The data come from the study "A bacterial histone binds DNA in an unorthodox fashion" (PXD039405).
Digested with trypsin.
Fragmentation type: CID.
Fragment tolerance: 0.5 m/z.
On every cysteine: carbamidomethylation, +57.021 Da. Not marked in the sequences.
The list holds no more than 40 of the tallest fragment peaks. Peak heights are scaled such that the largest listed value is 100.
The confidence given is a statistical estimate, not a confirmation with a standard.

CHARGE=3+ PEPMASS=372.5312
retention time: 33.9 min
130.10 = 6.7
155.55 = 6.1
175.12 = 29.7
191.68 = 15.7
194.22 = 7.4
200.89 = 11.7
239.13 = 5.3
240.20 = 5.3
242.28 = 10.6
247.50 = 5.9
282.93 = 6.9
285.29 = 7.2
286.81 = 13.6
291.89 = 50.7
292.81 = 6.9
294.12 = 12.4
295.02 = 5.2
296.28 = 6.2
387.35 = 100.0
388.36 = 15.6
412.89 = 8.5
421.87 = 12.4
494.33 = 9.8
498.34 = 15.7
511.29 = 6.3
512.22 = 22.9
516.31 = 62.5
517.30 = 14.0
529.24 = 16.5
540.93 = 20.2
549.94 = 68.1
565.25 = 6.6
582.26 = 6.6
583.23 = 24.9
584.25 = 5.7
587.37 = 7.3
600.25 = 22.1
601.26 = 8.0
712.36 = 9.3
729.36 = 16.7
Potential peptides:
- QRDEAEIVR [99%]
Modifications: none
Chemical formula: C45H78N16O17
Theoretical neutral mass: 1114.5731 Da
Backbone bonds with an ion: 7 of 8
Protein's organism: Bdellovibrio bacteriovorus
Neutral mass: 1114.572 Da
Order not shown by the fragments: R2-D3
Fragment annotation:
mz,ion
175.12,y1
194.22,y3++
200.89,b3++
291.89,b5-H2O++
294.12,y5++
387.35,y3
388.36,y3 isotope
412.89,b7-H2O++
421.87,b7++
494.33,y8++
498.34,y4-H2O
511.29,b4-H2O
512.22,b4-NH3
516.31,y4
517.30,y4 isotope
529.24,b4
582.26,b5-H2O
583.23,b5-NH3
584.25,b5-NH3 isotope
587.37,y5
600.25,b5
601.26,b5 isotope
729.36,b6